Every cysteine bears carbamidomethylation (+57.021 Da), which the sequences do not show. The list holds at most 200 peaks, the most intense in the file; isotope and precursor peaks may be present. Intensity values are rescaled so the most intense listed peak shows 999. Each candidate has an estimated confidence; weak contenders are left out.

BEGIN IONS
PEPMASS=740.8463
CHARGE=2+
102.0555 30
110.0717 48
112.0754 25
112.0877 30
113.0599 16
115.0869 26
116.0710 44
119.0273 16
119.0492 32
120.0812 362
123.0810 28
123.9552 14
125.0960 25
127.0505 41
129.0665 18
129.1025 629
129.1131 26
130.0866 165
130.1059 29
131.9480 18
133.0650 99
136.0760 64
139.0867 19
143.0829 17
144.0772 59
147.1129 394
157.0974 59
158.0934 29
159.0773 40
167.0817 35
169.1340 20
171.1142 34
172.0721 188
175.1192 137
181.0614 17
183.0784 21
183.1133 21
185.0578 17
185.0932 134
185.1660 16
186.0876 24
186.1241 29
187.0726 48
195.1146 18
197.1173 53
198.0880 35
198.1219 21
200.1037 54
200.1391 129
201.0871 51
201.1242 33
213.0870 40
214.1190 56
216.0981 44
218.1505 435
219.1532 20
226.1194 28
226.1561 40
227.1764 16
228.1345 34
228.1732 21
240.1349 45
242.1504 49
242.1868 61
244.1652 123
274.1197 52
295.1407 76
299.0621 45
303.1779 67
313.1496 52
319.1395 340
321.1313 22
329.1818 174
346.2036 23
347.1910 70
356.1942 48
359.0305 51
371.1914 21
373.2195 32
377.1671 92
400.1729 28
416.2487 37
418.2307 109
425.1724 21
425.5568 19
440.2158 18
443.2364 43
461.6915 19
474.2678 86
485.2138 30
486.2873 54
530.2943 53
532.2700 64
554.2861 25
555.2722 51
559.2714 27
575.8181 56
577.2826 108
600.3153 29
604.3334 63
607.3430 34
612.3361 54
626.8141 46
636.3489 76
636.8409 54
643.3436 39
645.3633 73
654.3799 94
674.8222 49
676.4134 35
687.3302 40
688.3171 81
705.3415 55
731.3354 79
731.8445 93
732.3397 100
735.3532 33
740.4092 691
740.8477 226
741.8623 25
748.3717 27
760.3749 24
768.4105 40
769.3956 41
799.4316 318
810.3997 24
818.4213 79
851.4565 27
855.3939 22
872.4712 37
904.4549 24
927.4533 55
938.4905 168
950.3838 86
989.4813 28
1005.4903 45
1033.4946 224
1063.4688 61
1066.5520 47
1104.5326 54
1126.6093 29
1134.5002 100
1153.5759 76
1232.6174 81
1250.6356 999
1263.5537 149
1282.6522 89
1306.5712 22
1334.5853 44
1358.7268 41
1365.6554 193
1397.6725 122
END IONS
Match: no reliable match

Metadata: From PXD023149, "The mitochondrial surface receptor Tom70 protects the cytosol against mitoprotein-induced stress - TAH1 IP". The biological material was derived from Saccharomyces cerevisiae. Recorded for this sample: material: cell lysate; extract: GFP-Trap immunoprecipitate. Proteins were digested with trypsin. Data acquired on Q Exactive HF. Processing: isotope clusters collapsed and converted to charge 1; other peaks left as measured.